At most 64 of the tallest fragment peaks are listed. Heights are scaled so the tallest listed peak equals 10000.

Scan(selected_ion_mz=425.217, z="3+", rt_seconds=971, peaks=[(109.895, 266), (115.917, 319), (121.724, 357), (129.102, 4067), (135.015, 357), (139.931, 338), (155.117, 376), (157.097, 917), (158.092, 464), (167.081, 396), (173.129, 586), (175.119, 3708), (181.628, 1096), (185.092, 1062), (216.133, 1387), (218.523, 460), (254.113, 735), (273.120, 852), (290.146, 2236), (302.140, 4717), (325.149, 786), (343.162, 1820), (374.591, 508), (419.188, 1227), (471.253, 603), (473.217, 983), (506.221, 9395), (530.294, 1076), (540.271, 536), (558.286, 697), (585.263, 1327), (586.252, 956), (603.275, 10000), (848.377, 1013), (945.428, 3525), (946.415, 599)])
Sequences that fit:
  ISKPSSAPSEDR - 0.99
Molecular formula: C52H88N16O21; Intensity explained: 78%; Observed mass: 1272.629 Da
Fragment ions: y5 603.275; y4 506.221; y5++ 302.140; y1 175.119; y9 945.428; y2 290.146; int. PSSA 343.162; int. SK 216.133; y5-H2O 585.263; y3 419.188; int. PS 185.092; y8 848.377; y9++ 473.217; y5-NH3 586.252; int. PS-CO 157.097; y2-NH3 273.120; a2 173.129; y1-NH3 158.092; int. PS-H2O 167.081

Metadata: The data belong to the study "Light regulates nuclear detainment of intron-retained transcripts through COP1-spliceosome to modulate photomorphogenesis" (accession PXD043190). This sample is of Arabidopsis thaliana origin. Conditions of this sample: genotype: DCS1 overexpression (YFP tag); treatment: immunoprecipitation bait DCS1 (YFP tag). Protein digestion was performed with trypsin. Note that the data were acquired on Orbitrap Fusion with HCD fragmentation.